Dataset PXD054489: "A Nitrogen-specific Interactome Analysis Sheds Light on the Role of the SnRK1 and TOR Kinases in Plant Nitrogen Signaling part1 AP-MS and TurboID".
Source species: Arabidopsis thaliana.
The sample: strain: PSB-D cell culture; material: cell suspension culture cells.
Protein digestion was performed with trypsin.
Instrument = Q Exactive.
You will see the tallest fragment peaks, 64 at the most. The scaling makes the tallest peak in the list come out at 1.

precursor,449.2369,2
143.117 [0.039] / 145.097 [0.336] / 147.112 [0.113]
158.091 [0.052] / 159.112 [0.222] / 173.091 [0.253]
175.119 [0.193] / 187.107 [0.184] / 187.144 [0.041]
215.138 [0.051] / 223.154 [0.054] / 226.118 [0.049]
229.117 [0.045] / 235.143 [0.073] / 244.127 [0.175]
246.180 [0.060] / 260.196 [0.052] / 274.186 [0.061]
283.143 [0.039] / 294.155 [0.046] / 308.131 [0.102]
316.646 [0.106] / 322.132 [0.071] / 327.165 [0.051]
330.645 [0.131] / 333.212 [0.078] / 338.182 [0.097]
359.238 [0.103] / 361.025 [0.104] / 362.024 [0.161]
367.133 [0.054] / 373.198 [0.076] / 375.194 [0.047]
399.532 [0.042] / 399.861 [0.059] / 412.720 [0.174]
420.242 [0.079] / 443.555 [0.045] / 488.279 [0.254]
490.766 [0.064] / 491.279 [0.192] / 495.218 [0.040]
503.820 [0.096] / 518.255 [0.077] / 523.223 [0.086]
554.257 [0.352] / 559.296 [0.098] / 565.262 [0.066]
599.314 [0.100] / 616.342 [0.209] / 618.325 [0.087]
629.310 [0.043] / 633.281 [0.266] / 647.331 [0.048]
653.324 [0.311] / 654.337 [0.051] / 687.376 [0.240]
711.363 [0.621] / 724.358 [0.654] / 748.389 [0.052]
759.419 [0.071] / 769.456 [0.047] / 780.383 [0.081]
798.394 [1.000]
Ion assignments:
y(1) +K 147.112
y(2) +V 246.180
y(3) +S 333.212
y(4) +S 420.242
y(5) +A 491.279
y(6) +Y 654.337
y(7) +G 711.363
y(8) +S 798.394
b(2) +VS 187.107
b(3) +G 244.127
b(6) +YAS 565.262
y(8)-H2O 780.383
b(3)-H2O 226.118
a(2) 159.112
Leading candidate: VSGYASSVK
Probability: 0.99
Other candidates: -
Precursor error: -1.2 ppm | Explained intensity: 33% | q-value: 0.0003 | Observed mass: 896.459 Da | Order not shown by the fragments: none
Looks chimeric with: DNHGVHAQEALR (3+, m/z 449.56): y(1) 175.119, y(3) 359.238, b(3) 367.133, y(4) 488.279, b(5) 523.223, y(5) 616.342, y(6) 687.376